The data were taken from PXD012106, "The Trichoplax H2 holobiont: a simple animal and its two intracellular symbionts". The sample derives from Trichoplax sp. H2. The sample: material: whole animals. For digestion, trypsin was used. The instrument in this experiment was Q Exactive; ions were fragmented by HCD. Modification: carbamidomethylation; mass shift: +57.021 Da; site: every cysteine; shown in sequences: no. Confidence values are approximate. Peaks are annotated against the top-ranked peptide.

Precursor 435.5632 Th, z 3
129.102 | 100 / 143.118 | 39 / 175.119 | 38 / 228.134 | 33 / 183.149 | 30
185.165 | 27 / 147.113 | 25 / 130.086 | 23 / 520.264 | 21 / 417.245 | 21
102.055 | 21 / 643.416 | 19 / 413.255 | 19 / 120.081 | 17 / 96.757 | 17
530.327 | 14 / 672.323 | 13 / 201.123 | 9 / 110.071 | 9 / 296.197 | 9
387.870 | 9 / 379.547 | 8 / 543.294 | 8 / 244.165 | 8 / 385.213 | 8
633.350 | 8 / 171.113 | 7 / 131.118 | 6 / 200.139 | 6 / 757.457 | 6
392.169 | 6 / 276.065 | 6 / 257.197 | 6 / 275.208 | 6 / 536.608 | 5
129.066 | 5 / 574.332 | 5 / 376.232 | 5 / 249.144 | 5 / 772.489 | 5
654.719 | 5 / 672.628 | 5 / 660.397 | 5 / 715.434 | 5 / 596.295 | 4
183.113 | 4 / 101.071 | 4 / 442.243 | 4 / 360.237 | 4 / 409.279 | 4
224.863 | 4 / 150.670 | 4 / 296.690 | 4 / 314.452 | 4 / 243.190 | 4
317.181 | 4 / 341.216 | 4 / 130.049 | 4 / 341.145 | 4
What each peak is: y1 at 147.113 | y3 at 360.237 | y4 at 520.264 | y5 at 633.350 | y5++ at 317.181 | b3 at 385.213 | b4 at 442.243 | b5 at 543.294 | b6 at 672.323 | y1-H2O at 129.102 | y1-NH3 at 130.086 | imm(E) at 102.055
Peptide: RLDGTELCGRK
Posterior probability: 99%
Elemental formula: C52H93N19O18S
Theoretical neutral mass: 1303.6667 Da
Precursor mass error: +0.8 ppm
Source protein: RRM domain-containing protein (TRIADDRAFT_23659, B3RTL0)
Stretches of unproven order: R1-D3, G9-R10